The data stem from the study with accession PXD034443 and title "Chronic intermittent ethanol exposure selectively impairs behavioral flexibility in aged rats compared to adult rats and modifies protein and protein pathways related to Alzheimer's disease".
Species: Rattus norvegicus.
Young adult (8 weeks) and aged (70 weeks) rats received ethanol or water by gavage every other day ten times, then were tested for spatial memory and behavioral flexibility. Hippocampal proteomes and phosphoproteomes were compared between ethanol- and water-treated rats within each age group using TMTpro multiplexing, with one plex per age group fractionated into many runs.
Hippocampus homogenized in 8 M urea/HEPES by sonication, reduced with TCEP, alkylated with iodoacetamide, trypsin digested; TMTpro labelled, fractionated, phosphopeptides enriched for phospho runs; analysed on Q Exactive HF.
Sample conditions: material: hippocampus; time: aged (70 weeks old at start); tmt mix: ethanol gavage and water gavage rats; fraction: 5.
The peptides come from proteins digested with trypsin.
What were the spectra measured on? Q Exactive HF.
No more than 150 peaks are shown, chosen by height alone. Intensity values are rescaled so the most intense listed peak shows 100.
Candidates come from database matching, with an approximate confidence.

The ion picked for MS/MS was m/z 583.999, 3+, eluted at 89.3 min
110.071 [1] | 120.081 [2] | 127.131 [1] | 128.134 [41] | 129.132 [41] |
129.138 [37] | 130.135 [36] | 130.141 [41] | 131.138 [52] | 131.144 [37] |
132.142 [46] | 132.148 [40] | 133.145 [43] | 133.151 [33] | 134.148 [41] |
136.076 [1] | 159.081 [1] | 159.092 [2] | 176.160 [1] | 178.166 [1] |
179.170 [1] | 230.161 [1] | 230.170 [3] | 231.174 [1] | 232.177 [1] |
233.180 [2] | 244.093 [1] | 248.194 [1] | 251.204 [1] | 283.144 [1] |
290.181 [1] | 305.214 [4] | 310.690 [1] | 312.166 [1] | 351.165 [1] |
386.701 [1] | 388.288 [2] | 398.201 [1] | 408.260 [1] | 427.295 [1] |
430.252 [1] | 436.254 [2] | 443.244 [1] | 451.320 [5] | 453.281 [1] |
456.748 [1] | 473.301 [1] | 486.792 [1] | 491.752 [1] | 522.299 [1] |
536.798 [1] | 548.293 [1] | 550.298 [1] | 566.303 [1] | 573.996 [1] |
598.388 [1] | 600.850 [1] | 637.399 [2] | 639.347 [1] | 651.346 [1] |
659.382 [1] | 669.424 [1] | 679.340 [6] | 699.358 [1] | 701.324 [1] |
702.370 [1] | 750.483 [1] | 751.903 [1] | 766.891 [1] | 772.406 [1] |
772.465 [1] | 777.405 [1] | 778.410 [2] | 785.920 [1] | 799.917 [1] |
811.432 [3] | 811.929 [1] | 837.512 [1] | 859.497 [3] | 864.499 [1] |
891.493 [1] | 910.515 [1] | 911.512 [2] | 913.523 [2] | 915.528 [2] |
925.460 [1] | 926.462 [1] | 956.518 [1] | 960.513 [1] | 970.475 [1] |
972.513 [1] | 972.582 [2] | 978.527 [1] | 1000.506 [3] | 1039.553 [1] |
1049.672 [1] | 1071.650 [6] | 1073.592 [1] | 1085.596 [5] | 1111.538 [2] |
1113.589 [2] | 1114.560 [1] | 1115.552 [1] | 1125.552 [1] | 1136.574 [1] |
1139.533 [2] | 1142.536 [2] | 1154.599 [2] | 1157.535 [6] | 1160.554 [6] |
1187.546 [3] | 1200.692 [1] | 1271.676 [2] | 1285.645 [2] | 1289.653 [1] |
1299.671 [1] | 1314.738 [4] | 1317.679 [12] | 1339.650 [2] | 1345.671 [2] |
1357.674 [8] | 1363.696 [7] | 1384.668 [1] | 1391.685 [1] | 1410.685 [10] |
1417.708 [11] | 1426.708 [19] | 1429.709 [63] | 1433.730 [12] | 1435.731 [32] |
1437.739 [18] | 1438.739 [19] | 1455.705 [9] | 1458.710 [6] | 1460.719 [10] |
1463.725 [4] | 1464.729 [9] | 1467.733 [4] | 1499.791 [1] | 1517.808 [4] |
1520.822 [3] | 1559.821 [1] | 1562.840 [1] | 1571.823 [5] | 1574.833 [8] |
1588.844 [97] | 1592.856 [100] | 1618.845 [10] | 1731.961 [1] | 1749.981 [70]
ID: no confident match